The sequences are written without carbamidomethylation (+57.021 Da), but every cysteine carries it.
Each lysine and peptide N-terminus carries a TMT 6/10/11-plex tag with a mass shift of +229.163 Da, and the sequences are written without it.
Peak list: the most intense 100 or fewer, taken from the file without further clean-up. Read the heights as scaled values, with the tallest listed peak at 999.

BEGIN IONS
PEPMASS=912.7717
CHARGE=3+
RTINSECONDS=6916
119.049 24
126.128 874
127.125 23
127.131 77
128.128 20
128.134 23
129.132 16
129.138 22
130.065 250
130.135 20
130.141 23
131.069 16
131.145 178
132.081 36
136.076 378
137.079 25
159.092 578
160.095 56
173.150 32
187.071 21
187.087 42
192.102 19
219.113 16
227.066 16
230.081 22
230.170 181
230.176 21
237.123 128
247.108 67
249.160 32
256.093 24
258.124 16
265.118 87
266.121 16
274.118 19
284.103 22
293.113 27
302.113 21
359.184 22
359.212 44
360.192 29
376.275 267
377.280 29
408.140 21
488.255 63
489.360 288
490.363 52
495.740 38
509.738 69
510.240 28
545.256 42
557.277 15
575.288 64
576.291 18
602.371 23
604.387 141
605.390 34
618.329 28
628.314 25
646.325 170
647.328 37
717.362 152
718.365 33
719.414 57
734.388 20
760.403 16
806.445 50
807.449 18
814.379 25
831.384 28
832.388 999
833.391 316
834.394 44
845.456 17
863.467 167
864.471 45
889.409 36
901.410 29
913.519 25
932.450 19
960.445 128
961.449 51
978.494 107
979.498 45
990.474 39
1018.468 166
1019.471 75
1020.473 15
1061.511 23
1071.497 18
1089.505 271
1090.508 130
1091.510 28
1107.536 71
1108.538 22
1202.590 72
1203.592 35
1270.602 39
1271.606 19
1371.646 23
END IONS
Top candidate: EESAADWALYTYEDGSDDLK - very high, 99%
Modifications: only the fixed ones; Elemental formula: C115[13C]8H180N24[15N]2O44; Monoisotopic mass: 2735.2856 Da; Mass error: +2.8 ppm; Intensity explained: 86%; Species: Homo sapiens; Precursor neutral mass: 2735.293 Da
Explained peaks:
b6+	832.388
reporter	126.128
imm W	159.092
imm Y	136.076
b6+ isotope	833.391
y2+	489.360
b8+	1089.505
y1+	376.275
tag ion	230.170
reporter	131.145
b4+	646.325
y6+	863.467
b7+	1018.468
b5+	717.362
y3+	604.387
b8+ isotope	1090.508
int(YT-CO)	237.123
y7+	978.494
int(YT)	265.118
reporter	127.131
b7+ isotope	1019.471
b9+	1202.590
y8+	1107.536
int(YT-H2O)	247.108
b3+	575.288
b2+	488.255
y4+	719.414
imm W isotope	160.095
y2+ isotope	490.363
y5+	806.445
y7+ isotope	979.498
y6+ isotope	864.471
b6+ 2nd isotope	834.394
b1+	359.212
y9+	1270.602
a7+	990.474
b4+ isotope	647.328
b9+ isotope	1203.592
y3+ isotope	605.390
b5+ isotope	718.365
y1+ isotope	377.280
a4+	618.329
b8+ 2nd isotope	1091.510
int(YE)	293.113
b6-H2O+	814.379
b4-H2O+	628.314
imm Y isotope	137.079
reporter	128.134
a8+	1061.511
y10+	1371.646
reporter	130.141
reporter	127.125
y8+ isotope	1108.538
reporter	129.138
int(YED)	408.140
int(AD)	187.071
int(DW)	302.113
reporter	128.128
reporter	130.135
y9+ isotope	1271.606
int(DW-CO)	274.118
b3+ isotope	576.291
b8-H2O+	1071.497
y5+ isotope	807.449
y6-H2O+	845.456
reporter	129.132
int(WA)	258.124
int(YT) isotope	266.121
b3-H2O+	557.277
b7+ 2nd isotope	1020.473

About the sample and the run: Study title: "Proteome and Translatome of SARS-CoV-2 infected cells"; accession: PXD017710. The specimen is from Homo sapiens. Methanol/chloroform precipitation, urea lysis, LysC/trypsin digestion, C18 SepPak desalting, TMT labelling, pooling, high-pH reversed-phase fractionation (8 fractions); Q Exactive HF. Recorded for this sample: run type: fraction series; material: cells; fraction: 2. Digested with trypsin. The instrument in this experiment was Q Exactive HF; ions were fragmented by HCD.